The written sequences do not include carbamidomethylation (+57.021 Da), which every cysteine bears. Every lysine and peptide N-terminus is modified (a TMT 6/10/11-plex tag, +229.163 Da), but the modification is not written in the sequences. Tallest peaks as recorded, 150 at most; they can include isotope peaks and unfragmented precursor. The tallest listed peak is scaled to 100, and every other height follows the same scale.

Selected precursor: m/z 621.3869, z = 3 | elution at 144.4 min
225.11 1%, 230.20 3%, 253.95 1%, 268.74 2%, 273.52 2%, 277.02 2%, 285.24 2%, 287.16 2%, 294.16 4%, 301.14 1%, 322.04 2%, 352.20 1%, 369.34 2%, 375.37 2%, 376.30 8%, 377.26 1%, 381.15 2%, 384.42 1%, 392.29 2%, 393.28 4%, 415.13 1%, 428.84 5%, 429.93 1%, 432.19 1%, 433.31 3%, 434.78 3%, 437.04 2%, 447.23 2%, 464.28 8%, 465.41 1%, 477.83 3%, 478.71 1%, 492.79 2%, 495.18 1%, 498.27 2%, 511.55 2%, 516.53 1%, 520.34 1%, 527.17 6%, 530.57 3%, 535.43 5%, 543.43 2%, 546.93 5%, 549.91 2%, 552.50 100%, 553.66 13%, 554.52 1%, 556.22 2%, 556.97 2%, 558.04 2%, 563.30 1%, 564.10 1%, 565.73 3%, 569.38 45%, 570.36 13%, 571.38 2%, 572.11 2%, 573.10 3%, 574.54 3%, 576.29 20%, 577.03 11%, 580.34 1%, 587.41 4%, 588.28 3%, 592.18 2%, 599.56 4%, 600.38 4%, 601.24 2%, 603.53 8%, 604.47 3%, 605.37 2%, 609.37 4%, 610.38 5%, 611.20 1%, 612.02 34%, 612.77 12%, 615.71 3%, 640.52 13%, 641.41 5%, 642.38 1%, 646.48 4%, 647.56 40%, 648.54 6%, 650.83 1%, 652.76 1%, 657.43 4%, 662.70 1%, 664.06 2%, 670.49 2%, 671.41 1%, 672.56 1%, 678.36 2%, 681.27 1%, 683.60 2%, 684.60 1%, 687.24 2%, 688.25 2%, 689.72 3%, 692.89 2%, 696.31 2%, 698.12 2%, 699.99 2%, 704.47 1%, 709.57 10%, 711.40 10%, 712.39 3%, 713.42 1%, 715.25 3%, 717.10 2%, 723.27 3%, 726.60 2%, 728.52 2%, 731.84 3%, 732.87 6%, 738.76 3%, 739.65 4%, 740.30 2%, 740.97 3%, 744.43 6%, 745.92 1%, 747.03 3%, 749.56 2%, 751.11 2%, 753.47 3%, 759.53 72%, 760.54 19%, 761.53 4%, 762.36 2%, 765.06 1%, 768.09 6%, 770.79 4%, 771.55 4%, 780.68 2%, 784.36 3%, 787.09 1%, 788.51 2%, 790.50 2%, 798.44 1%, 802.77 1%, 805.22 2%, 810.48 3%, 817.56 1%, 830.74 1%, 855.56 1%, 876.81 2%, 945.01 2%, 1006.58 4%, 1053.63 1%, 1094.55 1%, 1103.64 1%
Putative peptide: VAFVIPPVVAAPPSLR 99%
Modified residues: only the fixed ones | Mass error: -0.2 ppm | Explained intensity: 52% | Bonds covered: 8 of 15 | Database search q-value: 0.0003 | Stretches of unproven order: V1-V4, P7-V8, S14-R16
Marked peaks: y3 = 375.37; y5 = 569.38; y6 = 640.52; y7 = 711.40; y8 = 810.48; y10 = 1006.58; y11²⁺ = 552.50; b4 = 646.48; b5 = 759.53; b9²⁺ = 576.29; b10²⁺ = 612.02; b11²⁺ = 647.56; y5 M+1 = 570.36; y6 M+1 = 641.41; y7 M+1 = 712.39; b5 M+1 = 760.54

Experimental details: Species: Homo sapiens. Enzyme: trypsin. Instrument: Orbitrap Fusion; fragmentation: CID. Fragment m/z values are accurate only to about 0.5.